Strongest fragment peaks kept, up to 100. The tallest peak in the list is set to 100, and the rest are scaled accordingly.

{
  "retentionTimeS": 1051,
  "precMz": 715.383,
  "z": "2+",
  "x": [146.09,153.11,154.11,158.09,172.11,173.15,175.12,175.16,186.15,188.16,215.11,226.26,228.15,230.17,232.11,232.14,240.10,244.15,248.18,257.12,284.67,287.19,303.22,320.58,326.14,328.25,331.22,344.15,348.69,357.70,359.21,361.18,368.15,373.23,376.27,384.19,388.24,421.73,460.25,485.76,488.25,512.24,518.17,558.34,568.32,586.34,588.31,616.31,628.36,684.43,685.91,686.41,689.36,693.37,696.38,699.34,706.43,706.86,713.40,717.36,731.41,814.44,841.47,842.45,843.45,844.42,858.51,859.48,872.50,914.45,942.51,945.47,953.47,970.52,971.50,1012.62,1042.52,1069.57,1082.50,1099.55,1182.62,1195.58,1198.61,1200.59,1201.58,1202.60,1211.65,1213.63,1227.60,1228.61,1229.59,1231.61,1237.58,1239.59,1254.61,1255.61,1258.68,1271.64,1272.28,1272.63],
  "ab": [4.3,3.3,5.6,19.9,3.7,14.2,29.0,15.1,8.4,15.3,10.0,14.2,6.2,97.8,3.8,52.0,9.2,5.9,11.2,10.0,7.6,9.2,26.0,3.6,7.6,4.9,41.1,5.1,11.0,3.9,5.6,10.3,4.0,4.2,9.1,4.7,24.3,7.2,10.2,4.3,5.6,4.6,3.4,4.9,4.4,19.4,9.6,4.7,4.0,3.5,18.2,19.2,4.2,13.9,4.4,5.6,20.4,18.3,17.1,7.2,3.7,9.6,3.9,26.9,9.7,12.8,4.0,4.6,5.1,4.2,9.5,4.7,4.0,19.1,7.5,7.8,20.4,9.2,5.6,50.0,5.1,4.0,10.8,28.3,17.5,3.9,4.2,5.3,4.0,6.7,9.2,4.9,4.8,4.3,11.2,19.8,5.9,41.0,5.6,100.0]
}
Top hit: [TMT6plex]-TGPTQQQVEGR
How sure: 99%
Modifications: a TMT 6/10/11-plex tag on the N-terminus
Theoretical neutral mass: 1428.7524 Da
Intensity explained: 44%
Bonds covered: 9 of 10
From protein: MAPK regulated corepressor interacting protein 2 (MCRIP2, Q9BUT9)
Species: Homo sapiens
Neutral mass: 1428.751 Da
Matched peaks: 158.09: y1-17; 175.12: y1; 215.11: y2-17; 230.17: tag ion; 232.14: y2; 303.22: a1; 331.22: b1; 344.15: y3-17; 361.18: y3; 384.19: internal GPTQ; 388.24: b2; 460.25: y4; 558.34: a4; 568.32: b4-18; 586.34: b4; 588.31: y5; 696.38: b5-18; 699.34: y6-17; 706.86: prec-17^2; 842.45: b6; 844.42: y7; 945.47: y8; 953.47: b7-17; 970.52: b7; 1042.52: y9; 1069.57: b8; 1099.55: y10; 1198.61: b9

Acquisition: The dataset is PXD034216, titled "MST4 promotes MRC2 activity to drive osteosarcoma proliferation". Organism: Homo sapiens. The sample: strain: SaOS-2; material: osteosarcoma cells; tmt mix: MST4 overexpression and empty vector control, three replicates each. For digestion, trypsin was used. Instrument and fragmentation method: Orbitrap Fusion, HCD.